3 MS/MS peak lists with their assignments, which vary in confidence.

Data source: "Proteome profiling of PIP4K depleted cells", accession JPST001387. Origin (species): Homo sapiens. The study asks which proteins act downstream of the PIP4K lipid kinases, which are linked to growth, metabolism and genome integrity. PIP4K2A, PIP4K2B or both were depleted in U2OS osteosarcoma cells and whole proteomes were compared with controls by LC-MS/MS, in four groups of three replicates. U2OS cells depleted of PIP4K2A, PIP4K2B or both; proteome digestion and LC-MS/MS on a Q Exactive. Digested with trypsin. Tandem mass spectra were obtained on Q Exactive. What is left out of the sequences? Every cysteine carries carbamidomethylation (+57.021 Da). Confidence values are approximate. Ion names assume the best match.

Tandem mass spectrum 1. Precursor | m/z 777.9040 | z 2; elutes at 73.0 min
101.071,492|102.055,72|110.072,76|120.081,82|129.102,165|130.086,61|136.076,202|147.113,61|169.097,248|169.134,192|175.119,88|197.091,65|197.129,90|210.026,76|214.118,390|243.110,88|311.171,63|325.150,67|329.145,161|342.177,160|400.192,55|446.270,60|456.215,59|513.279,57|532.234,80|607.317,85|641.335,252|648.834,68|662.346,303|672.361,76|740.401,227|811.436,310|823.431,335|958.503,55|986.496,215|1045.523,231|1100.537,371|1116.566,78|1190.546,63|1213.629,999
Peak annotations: y1 = 175.119 | y4 = 400.192 | y5 = 513.279 | y6 = 641.335 | y7 = 740.401 | y8 = 811.436 | y9 = 958.503 | y10 = 1045.523 | y11 = 1116.566 | y12 = 1213.629 | y12²⁺ = 607.317 | b2 = 214.118 | b3 = 342.177 | y13-H2O²⁺ = 662.346 | b2-NH3 = 197.091 | b3-NH3 = 325.150 | internal PA = 169.097 | internal NQ = 243.110 | imm. Q = 101.071 | imm. F = 120.081
Candidate sequences: {"VNQPASFAVQLN[Ammonia-loss]GAR": "70%"}

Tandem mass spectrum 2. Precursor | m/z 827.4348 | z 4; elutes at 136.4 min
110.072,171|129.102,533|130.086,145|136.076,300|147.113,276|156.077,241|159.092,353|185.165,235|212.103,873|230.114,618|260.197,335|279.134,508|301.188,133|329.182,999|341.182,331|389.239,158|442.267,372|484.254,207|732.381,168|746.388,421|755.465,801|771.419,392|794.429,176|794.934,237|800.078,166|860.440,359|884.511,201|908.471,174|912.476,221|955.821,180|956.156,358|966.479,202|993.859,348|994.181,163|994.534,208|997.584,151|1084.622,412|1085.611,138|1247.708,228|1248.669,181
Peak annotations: y1 = 147.113 | y2 = 260.197 | y3 = 389.239 | y7 = 755.465 | y8 = 884.511 | y9 = 997.584 | y10 = 1084.622 | y11 = 1247.708 | y14²⁺ = 794.429 | y16²⁺ = 908.471 | y26³⁺ = 955.821 | b2 = 230.114 | b3 = 329.182 | b4 = 442.267 | b9²⁺ = 484.254 | b14²⁺ = 746.388 | b16²⁺ = 860.440 | b18²⁺ = 966.479 | y1-H2O = 129.102 | y1-NH3 = 130.086 | b2-H2O = 212.103 | a3 = 301.188 | internal PDK = 341.182 | imm. H = 110.072 | imm. Y = 136.076 | y14²⁺ isotope = 794.934 | y26³⁺ isotope = 956.156
Candidate sequences: {"[Carbamyl]-SVVLMSHLGRPDGVPMPDKYSLEPVAVELK": "90%"}
Modified residues: carbamylation on the N-terminus
Theoretical neutral mass: 3305.7152 Da
Error: -1.5 ppm
Backbone bonds with an ion: 15 of 29
Protein: Phosphoglycerate kinase 1 (PGK1, P00558)
Order not shown by the fragments: S1-V2, M5-G9, R10-V14, P15-M16, P17-D18, P24-V27

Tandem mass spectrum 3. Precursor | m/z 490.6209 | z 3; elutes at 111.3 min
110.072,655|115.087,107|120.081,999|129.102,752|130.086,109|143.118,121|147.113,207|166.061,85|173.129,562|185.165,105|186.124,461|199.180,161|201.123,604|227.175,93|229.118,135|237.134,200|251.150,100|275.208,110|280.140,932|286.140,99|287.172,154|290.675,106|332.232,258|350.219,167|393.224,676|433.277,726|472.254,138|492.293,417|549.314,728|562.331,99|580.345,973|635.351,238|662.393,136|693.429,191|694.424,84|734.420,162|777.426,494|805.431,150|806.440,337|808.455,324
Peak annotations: y1 = 147.113 | y2 = 275.208 | y3 = 332.232 | y4 = 433.277 | y5 = 580.345 | y5²⁺ = 290.675 | y6 = 693.429 | y7 = 808.455 | b2 = 280.140 | b3 = 393.224 | b4 = 492.293 | b5 = 549.314 | b6 = 662.393 | b7 = 777.426 | y1-H2O = 129.102 | y1-NH3 = 130.086 | y5-H2O = 562.331 | a1 = 115.087 | internal GK = 186.124 | internal ID-CO = 201.123 | internal ID = 229.118 | internal HL = 251.150 | internal GID = 286.140 | internal TGK = 287.172 | internal HLV = 350.219 | imm. H = 110.072 | imm. F = 120.081
Candidate sequences: {"[Carbamyl]-VHLVGIDIFTGKK": "90%"}
Modified residues: carbamylation on the N-terminus
Theoretical neutral mass: 1468.8402 Da
Error: +0.5 ppm
Backbone bonds with an ion: 11 of 12
Order not shown by the fragments: V1-H2